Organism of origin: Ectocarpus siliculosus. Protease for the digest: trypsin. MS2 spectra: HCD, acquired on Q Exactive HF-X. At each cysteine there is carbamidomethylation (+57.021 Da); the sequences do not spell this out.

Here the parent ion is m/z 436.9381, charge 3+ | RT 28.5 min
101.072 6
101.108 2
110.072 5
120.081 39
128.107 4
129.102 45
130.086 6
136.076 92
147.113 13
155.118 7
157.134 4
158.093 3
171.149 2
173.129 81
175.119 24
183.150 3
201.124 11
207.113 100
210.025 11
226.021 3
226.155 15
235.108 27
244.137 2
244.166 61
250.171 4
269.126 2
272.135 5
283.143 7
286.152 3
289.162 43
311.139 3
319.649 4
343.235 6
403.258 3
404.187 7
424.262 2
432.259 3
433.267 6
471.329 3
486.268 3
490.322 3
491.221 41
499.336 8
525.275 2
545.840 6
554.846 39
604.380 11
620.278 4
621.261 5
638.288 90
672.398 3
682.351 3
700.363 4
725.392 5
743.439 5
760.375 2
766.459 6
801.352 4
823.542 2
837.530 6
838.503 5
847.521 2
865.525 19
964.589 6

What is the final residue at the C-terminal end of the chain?
K, lysine.

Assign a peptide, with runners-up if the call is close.
1. TVERPAAIKVPK (0.99)

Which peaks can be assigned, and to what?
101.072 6 ?
101.108 2 immonium K
110.072 5 ?
120.081 39 ?
128.107 4 ?
129.102 45 y1-18
130.086 6 y1-17
136.076 92 ?
147.113 13 y1
155.118 7 ?
157.134 4 ?
158.093 3 ?
171.149 2 ?
173.129 81 a2
175.119 24 ?
183.150 3 ?
201.124 11 b2
207.113 100 ?
210.025 11 ?
226.021 3 ?
226.155 15 y2-18
235.108 27 ?
244.137 2 ?
244.166 61 y2
250.171 4 ?
269.126 2 ?
272.135 5 ?
283.143 7 ?
286.152 3 ?
289.162 43 ?
311.139 3 ?
319.649 4 ?
343.235 6 y3
403.258 3 y11^3
404.187 7 ?
424.262 2 ?
432.259 3 ?
433.267 6 ?
471.329 3 y4
486.268 3 b4
490.322 3 y9^2
491.221 41 ?
499.336 8 ?
525.275 2 ?
545.840 6 y10-18^2
554.846 39 y10^2
604.380 11 y11^2
620.278 4 ?
621.261 5 ?
638.288 90 ?
672.398 3 ?
682.351 3 ?
700.363 4 ?
725.392 5 b7
743.439 5 ?
760.375 2 ?
766.459 6 ?
801.352 4 ?
823.542 2 y8
837.530 6 ?
838.503 5 ?
847.521 2 ?
865.525 19 ?
964.589 6 ?